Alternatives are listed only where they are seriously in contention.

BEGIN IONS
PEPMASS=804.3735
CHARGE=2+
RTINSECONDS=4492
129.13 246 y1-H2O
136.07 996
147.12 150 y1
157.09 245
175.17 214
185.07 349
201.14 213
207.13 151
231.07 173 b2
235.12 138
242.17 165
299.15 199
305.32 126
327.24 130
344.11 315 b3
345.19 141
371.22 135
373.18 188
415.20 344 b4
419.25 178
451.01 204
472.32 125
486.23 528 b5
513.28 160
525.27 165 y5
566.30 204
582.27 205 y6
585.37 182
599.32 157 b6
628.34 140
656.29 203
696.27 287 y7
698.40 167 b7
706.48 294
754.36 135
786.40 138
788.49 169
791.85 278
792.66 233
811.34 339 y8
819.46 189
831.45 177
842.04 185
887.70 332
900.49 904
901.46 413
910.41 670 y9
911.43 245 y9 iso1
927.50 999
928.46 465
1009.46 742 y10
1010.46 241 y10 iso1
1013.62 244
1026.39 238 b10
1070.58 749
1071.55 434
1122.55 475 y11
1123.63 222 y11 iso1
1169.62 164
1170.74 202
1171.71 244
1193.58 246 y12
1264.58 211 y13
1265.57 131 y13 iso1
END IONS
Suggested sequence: DDIAALVVDNGSGMCK
ID confidence: high, 99%
Could also be: none
Mods: none
Calculated mass: 1606.7331 Da
Mass error: -0.4 ppm
Intensity explained: 36%
Bonds covered: 11 of 15
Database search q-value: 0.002
From protein: Actin, cytoplasmic 1 (Actb, P60710)
Specificity: one end was not made by the enzyme

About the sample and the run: The sample originates from Mus musculus. Experimental condition: strain: TX1072 female embryonic stem cell line or derived clone; material: embryonic stem cell nuclear extract; extract: anti-FLAG immunoprecipitation, on-bead digest. The proteins had been digested by trypsin. Note that the data were acquired on Orbitrap Fusion with HCD fragmentation. MS2 resolution: low (0.5 m/z tolerance).